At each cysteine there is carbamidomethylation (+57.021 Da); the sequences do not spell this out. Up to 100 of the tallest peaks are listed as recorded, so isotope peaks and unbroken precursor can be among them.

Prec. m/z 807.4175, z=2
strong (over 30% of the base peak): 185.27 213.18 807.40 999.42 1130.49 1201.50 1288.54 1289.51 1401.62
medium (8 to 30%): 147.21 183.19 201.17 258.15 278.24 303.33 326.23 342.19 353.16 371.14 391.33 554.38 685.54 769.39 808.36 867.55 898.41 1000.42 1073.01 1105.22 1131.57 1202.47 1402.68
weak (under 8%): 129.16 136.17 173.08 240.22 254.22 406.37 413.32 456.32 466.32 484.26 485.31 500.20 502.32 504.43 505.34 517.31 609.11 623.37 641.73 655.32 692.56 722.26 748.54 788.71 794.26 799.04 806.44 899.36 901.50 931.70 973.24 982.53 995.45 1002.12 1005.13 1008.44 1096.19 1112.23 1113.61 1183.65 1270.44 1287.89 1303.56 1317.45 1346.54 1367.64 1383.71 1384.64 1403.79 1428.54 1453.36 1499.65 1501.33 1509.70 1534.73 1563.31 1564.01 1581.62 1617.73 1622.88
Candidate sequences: {"VLLSAMTENTYLMK": 0.99}
PTMs: none | Chemical formula: C71H120N16O22S2 | Theoretical neutral mass: 1612.8205 Da | Precursor mass error: -0.0 ppm | Explained intensity: 61% | Bond coverage: 12 of 13 | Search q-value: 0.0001 | Protein's organism: Danio rerio | Residues the ladder does not order: V1-L2
Assignments: 147.21 [y1]; 278.24 [y2]; 391.33 [y3]; 554.38 [y4]; 655.32 [y5]; 769.39 [y6]; 898.41 [y7]; 999.42 [y8]; 500.20 [y8^2]; 1130.49 [y9]; 1201.50 [y10]; 1288.54 [y11]; 1401.62 [y12]; 213.18 [b2]; 326.23 [b3]; 413.32 [b4]; 484.26 [b5]; 129.16 [y1-18]; 982.53 [y8-17]; 1113.61 [y9-17]; 1183.65 [y10-18]; 1383.71 [y12-18]; 1384.64 [y12-17]; 466.32 [b5-18]; 185.27 [a2]; 456.32 [a5]; 136.17 [Imm-Y]; 899.36 [y7 isotope]; 1000.42 [y8 isotope]; 1131.57 [y9 isotope]; 1202.47 [y10 isotope]; 1289.51 [y11 isotope]; 1402.68 [y12 isotope]

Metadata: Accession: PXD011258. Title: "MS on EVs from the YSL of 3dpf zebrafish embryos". The specimen is from Danio rerio. Sample details: material: extracellular vesicles. Proteolysis: trypsin. For these measurements the instrument was LTQ Orbitrap and fragmentation was done by HCD. Fragment tolerance: 0.5 m/z.